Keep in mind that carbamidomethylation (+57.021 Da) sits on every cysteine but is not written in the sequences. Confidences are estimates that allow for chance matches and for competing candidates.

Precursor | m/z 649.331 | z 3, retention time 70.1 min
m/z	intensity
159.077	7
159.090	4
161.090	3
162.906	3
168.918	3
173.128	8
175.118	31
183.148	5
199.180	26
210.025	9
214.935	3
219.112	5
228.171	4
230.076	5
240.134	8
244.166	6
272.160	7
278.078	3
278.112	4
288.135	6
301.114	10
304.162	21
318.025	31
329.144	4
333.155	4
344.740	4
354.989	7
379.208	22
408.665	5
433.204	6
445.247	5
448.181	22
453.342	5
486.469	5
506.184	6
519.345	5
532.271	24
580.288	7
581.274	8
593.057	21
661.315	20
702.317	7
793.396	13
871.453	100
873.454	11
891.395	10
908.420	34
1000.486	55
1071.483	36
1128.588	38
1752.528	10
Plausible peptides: {"TGIFANDVKEPIEVEER": "99%"}
Chemical formula: C85H136N22O30
Monoisotopic mass: 1944.9793 Da
Measured neutral mass: 1944.971 Da
Assigned peaks:
159.077	7	b2
159.090	4	n/a
161.090	3	n/a
162.906	3	n/a
168.918	3	n/a
173.128	8	n/a
175.118	31	y1
183.148	5	n/a
199.180	26	n/a
210.025	9	n/a
214.935	3	n/a
219.112	5	internal-FA
228.171	4	internal-VK
230.076	5	internal-ND
240.134	8	n/a
244.166	6	a3
272.160	7	b3
278.078	3	n/a
278.112	4	n/a
288.135	6	n/a
301.114	10	internal-AND
304.162	21	y2
318.025	31	n/a
329.144	4	internal-NDV
333.155	4	internal-FAN
344.740	4	n/a
354.989	7	n/a
379.208	22	n/a
408.665	5	n/a
433.204	6	y3
445.247	5	n/a
448.181	22	internal-FAND
453.342	5	n/a
486.469	5	n/a
506.184	6	n/a
519.345	5	n/a
532.271	24	y4
580.288	7	n/a
581.274	8	n/a
593.057	21	n/a
661.315	20	y5
702.317	7	n/a
793.396	13	n/a
871.453	100	y7
873.454	11	n/a
891.395	10	n/a
908.420	34	n/a
1000.486	55	y8
1071.483	36	n/a
1128.588	38	y9
1752.528	10	n/a

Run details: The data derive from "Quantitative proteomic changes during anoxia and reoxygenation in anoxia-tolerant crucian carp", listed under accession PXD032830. Experimental condition: organism: Carassius carassius. Digested with trypsin. Spectra were acquired on Q Exactive.